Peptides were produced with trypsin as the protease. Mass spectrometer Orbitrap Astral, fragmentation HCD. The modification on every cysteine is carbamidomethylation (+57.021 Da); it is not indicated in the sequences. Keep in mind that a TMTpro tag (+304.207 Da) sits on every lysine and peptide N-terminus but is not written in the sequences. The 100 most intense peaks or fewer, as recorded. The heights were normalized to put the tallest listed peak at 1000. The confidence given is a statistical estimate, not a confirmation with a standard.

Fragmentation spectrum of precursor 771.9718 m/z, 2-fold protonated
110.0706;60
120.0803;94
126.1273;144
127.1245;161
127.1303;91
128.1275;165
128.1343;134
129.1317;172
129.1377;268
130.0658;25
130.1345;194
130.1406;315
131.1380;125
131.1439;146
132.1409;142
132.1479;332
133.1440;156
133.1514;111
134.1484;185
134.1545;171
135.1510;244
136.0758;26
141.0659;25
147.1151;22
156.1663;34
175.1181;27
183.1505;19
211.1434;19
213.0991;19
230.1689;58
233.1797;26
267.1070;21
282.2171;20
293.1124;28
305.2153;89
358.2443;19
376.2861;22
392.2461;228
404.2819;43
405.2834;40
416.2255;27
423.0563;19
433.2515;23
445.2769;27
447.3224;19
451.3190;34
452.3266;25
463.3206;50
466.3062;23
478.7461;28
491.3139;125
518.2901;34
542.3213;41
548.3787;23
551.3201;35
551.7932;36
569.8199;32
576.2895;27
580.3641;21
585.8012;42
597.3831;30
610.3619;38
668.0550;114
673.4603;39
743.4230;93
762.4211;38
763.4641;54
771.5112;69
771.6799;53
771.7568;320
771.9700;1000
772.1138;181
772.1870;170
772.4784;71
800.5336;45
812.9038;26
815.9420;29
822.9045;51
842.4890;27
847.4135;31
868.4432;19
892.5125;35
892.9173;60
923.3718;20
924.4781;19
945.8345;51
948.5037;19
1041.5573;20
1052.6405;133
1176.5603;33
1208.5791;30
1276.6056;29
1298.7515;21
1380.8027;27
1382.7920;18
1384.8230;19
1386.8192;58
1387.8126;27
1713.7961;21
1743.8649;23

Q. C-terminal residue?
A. Residue: lysine (K).

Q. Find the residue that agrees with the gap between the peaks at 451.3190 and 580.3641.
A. Between the peaks lies a gap of 129.0451, matching glutamate (E), for which the residue mass is 129.0426.

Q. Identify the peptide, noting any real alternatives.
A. SVPIVYEK
Estimated probability: 99%
Alternatives: -

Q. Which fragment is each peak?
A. tag reporter = 126.13, tag reporter = 127.12, tag reporter = 127.13, tag reporter = 128.13, tag reporter = 128.13, tag reporter = 129.13, tag reporter = 129.14, tag reporter = 130.13, tag reporter = 130.14, tag reporter = 131.14, tag reporter = 131.14, tag reporter = 132.14, tag reporter = 132.15, tag reporter = 133.14, tag reporter = 133.15, tag reporter = 134.15, tag reporter = 134.15, tag reporter = 135.15, imm(Y) = 136.08, cleaved tag = 305.22, b1 = 392.25, y1 = 451.32, a2 = 463.32, b2 = 491.31, y2 = 580.36, y3 = 743.42, precursor-NH3++ = 763.46, precursor++ = 771.97, precursor++ isotope = 772.48, b5 = 800.53, y4 = 842.49, y6 = 1052.64

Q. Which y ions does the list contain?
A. y1, y2, y3, y4 and y6.

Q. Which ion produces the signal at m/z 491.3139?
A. That's b2 at m/z 491.3139, in other words the first 2 residues (SV), charge 1+.

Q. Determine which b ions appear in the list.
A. b1, b2 and b5.